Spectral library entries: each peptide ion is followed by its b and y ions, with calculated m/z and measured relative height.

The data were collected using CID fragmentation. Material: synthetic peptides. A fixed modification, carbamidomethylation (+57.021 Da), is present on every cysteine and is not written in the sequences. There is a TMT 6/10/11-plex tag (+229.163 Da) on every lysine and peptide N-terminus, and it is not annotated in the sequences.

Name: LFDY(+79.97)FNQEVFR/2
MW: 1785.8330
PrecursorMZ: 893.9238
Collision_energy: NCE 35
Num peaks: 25
322.1874 80 y2
339.6821 10 y5(2+)
343.2543 280 b1
396.7036 10 y6(2+)
421.2558 180 y3
470.2378 30 y7(2+)
490.3227 250 b2
550.2984 110 y4
591.7526 60 y8(2+)
605.3496 999 b3
649.2661 60 y9(2+)
678.3569 150 y5
722.8003 110 y10(2+)
792.3999 180 y6
848.3793 559 b4
939.4683 180 y7
995.4477 140 b5
1109.4906 210 b6
1182.4979 849 y8
1237.5492 150 b7
1297.5249 180 y9
1366.5918 160 b8
1444.5933 350 y10
1465.6602 150 b9
1612.7286 160 b10

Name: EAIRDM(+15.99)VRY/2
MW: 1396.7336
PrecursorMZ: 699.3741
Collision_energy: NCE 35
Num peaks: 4
520.2713 666 y8(2+)
584.2861 500 y4
608.8371 833 b8(2+)
814.4620 999 b5

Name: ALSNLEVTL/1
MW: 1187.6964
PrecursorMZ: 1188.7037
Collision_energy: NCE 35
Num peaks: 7
414.2914 60 b2
501.3234 40 b3
615.3663 150 b4
728.4504 240 b5
857.4930 869 b6
956.5614 999 b7
1057.6091 699 b8